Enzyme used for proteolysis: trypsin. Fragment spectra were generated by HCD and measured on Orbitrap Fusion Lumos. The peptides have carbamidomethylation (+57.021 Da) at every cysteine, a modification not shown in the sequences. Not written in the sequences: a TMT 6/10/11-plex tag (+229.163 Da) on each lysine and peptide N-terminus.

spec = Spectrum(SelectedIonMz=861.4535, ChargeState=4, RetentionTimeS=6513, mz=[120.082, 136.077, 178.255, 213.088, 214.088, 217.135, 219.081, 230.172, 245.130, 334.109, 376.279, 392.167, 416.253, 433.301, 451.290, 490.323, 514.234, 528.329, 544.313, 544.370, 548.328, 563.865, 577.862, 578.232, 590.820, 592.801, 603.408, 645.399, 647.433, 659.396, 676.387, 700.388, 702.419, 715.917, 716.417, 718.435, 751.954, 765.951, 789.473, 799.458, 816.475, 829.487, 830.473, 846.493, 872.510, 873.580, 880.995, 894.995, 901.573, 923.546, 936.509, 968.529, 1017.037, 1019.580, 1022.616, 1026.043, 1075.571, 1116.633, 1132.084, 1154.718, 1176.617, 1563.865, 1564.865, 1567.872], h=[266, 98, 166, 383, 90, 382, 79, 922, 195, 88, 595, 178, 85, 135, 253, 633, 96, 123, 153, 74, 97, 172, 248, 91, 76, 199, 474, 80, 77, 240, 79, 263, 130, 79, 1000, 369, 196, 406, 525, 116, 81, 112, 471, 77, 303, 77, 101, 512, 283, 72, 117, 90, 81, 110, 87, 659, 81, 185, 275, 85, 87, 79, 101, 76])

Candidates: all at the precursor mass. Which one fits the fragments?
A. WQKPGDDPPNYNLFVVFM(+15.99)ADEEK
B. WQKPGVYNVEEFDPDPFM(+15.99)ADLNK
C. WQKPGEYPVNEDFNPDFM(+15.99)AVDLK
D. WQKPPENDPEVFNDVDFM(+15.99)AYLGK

WQKPGVYNVEEFDPDPFM(+15.99)ADLNK, labeled B.

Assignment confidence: 0.99
Assignments: 376.279 -> y1 | 490.323 -> y2 | 603.408 -> y3 | 718.435 -> y4 | 789.473 -> y5 | 936.509 -> y6 | 590.820 -> y8 2+ | 416.253 -> b1 | 544.313 -> b2 | 901.573 -> b3 | 451.290 -> b3 2+ | 528.329 -> b5 2+ | 1154.718 -> b6 | 577.862 -> b6 2+ | 659.396 -> b7 2+ | 716.417 -> b8 2+ | 765.951 -> b9 2+ | 830.473 -> b10 2+ | 894.995 -> b11 2+ | 968.529 -> b12 2+ | 1026.043 -> b13 2+ | 1132.084 -> b15 2+ | 872.510 -> y6-CH4SO | 1019.580 -> y7-CH4SO | 1116.633 -> y8-CH4SO | 1017.037 -> b13-H2O 2+ | 873.580 -> a3 | 213.088 -> internal DP | 217.135 -> internal PF-CO | 219.081 -> internal M(+15.99)A | 245.130 -> internal PF | 334.109 -> internal M(+15.99)AD | 392.167 -> internal PFM(+15.99) | 578.232 -> internal PFM(+15.99)AD | 120.082 -> imm F | 136.077 -> imm Y | 230.172 -> intact tag